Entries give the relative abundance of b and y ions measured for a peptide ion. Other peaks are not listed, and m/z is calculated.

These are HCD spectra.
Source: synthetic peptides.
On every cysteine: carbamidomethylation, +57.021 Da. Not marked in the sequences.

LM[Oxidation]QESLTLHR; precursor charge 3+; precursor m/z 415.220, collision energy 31
156.5926[8] = y2++
175.1190[44] = y1
213.1346[9] = y3++
261.1267[11] = b2
263.6584[10] = y4++
312.1779[67] = y2
320.2005[3] = y5++
363.7165[4] = y6++
389.1853[8] = b3
425.2619[65] = y3
518.2279[9] = b4
526.3096[100] = y4
565.7848[4] = y9++
605.2599[7] = b5
639.3937[16] = y5
726.4257[38] = y6
855.4683[21] = y7
983.5269[4] = y8

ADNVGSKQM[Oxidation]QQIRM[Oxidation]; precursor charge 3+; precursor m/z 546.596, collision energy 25
166.0532[7] = y1
187.0713[5] = b2
301.1143[17] = b3
322.1544[2] = y2
400.1827[8] = b4
435.2384[2] = y3
538.2455[2] = b10++
547.7759[3] = y8++
563.2970[3] = y4
591.2919[10] = y9++
619.8026[100] = y10++
669.3369[20] = y11++
691.3556[2] = y5
726.3583[14] = y12++
783.8718[2] = y13++

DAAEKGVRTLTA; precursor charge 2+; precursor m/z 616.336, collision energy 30
187.0713[46] = b2
191.1026[16] = y2
258.1085[48] = b3
387.1510[21] = b4
414.2221[1] = b8++
423.2638[19] = y8++
464.7460[6] = b9++
487.7851[12] = y9++
521.2880[21] = b10++
523.3036[42] = y10++
558.8222[40] = y11++
561.3355[15] = y5
571.8118[21] = b11++
660.4039[10] = y6
671.3359[4] = b7
717.4254[100] = y7
827.4370[3] = b8
845.5203[49] = y8
928.4847[2] = b9
974.5629[23] = y9
1041.5687[7] = b10
1045.6000[9] = y10

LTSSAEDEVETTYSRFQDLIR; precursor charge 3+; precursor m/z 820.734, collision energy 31
175.1190[8] = y1
215.1390[27] = b2
401.2871[22] = y3
460.2402[1] = b5
599.3224[2] = y9++
649.8462[4] = y10++
700.3701[15] = y11++
764.8914[21] = y12++
814.4255[21] = y13++
878.9468[31] = y14++
936.4603[44] = y15++
1000.9816[56] = y16++
1036.5001[35] = y17++
1080.0162[39] = y18++
1123.5322[100] = y19++
1174.0560[20] = y20++

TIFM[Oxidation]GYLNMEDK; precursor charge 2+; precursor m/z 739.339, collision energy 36
147.1128[20] = y1
215.1390[84] = b2
262.1397[43] = y2
362.2074[21] = b3
391.1823[25] = y3
522.2228[43] = y4
558.7386[4] = y9++
636.2657[55] = y5
749.3498[48] = y6
912.4131[19] = y7
969.4346[100] = y8
1116.4700[13] = y9
1263.5385[11] = y10

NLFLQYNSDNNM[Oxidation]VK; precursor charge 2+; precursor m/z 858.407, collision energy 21
147.1128[9] = y1
228.1343[35] = b2
246.1812[6] = y2
375.2027[100] = b3
393.2166[5] = y3
488.2867[39] = b4
507.2596[7] = y4
614.7668[9] = y10++
616.3453[25] = b5
621.3025[9] = y5
671.3088[14] = y11++
736.3294[25] = y6
744.8430[53] = y12++
779.4086[21] = b6
801.3851[5] = y13++
823.3615[26] = y7
893.4516[6] = b7
937.4044[48] = y8
980.4836[3] = b8
1095.5105[2] = b9
1100.4677[66] = y9
1209.5535[1] = b10
1228.5262[50] = y10
1323.5964[2] = b11
1341.6104[38] = y11
1470.6318[2] = b12
1488.6787[13] = y12
1569.7002[3] = b13

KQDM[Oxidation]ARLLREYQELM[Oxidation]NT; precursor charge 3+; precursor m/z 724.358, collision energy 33
120.0655[74] = y1
234.1084[42] = y2
257.1608[6] = b2
372.1878[10] = b3
381.1439[16] = y3
629.3403[13] = b10++
774.9012[16] = b12++
839.4225[100] = b13++
895.9645[81] = b14++
969.4822[42] = b15++
1021.9854[10] = y16++
1026.5037[10] = b16++

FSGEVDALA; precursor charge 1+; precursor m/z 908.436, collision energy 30
203.1390[9] = y2
235.1077[39] = b2
292.1292[14] = b3
421.1718[100] = b4
520.2402[23] = b5
635.2672[28] = b6
706.3043[38] = b7

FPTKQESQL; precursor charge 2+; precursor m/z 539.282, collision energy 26
132.1019[10] = y1
245.1284[14] = b2
260.1605[7] = y2
346.1761[4] = b3
347.1925[5] = y3
409.7058[7] = b7++
417.2218[2] = y7++
465.7482[100] = y8++
473.7351[27] = b8++
602.3297[5] = b5
604.2937[2] = y5
731.3723[13] = b6
732.3887[11] = y6
818.4043[15] = b7
833.4363[32] = y7
930.4891[16] = y8
946.4629[14] = b8

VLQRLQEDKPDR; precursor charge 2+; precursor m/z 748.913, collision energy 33
175.1190[58] = y1
213.1598[2] = b2
290.1459[2] = y2
341.2183[3] = b3
387.1987[13] = y3
515.2936[100] = y4
578.8071[2] = y9++
610.4035[2] = b5
630.3206[8] = y5
642.8364[2] = y10++
661.8568[3] = b11++
738.4621[4] = b6
759.3632[3] = y6
867.5047[9] = b7
887.4218[4] = y7
982.5316[98] = b8
1000.5058[8] = y8
1110.6266[12] = b9
1322.7063[36] = b11

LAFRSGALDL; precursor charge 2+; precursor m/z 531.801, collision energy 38
132.1019[58] = y1
185.1284[20] = b2
247.1288[52] = y2
332.1969[1] = b3
488.2980[14] = b4
575.3300[3] = b5
632.3515[17] = b6
703.3886[100] = b7
731.4046[6] = y7
816.4727[36] = b8
878.4730[36] = y8
931.4996[85] = b9
949.5101[26] = y9

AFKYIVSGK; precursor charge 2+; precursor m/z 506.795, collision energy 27
147.1128[8] = y1
204.1343[13] = y2
219.1128[19] = b2
291.1663[35] = y3
347.2078[7] = b3
390.2347[25] = y4
397.7422[100] = y7++
471.2764[46] = y8++
503.3188[36] = y5
510.2711[17] = b4
623.3552[7] = b5
666.3821[94] = y6
722.4236[6] = b6
794.4771[55] = y7
809.4556[2] = b7
866.4771[2] = b8
941.5455[2] = y8